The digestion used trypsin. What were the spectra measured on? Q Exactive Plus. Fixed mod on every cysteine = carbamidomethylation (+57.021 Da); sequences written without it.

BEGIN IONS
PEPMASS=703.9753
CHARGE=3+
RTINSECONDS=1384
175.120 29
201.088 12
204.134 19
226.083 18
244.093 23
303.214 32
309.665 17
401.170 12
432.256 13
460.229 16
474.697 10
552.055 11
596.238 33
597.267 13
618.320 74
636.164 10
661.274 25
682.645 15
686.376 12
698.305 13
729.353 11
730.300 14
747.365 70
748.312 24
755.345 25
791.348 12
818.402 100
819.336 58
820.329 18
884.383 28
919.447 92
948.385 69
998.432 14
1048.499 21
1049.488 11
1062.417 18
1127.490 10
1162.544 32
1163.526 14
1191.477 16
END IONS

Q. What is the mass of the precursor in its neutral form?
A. Neutral mass: 2108.904 Da; formula: (m/z − 1.00728) × 3.

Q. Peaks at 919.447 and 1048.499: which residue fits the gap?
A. For a gap of 129.052, the match is glutamate (E), with residue mass 129.043.

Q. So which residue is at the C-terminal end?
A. R, that is, arginine.

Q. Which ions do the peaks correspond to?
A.
175.120  y1
201.088  AE internal
226.083  EN-H2O internal
244.093  EN internal
303.214  y2
309.665  y5^2
401.170  b7-H2O^2
432.256  y3
460.229  y8^2
474.697  b8^2
596.238  b10^2
618.320  y5
661.274  b5
682.645  p-CH4SO^3
698.305  p-NH3^3
729.353  y6-H2O
730.300  b6-H2O
747.365  y6
748.312  b6
755.345  b7-CH4SO
791.348  a7
818.402  y7
819.336  b7
884.383  b8-CH4SO
919.447  y8
948.385  b8
998.432  b9-CH4SO
1048.499  y9
1062.417  b9
1162.544  y10
1191.477  b10

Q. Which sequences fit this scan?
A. RM[Oxidation]QNDSAENETAEGEEKR (99%)

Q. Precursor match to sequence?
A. Calculation gives m/z 703.9749, hence an error of +0.6 ppm.

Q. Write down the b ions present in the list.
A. b5, b6, b7, b8, b9 and b10.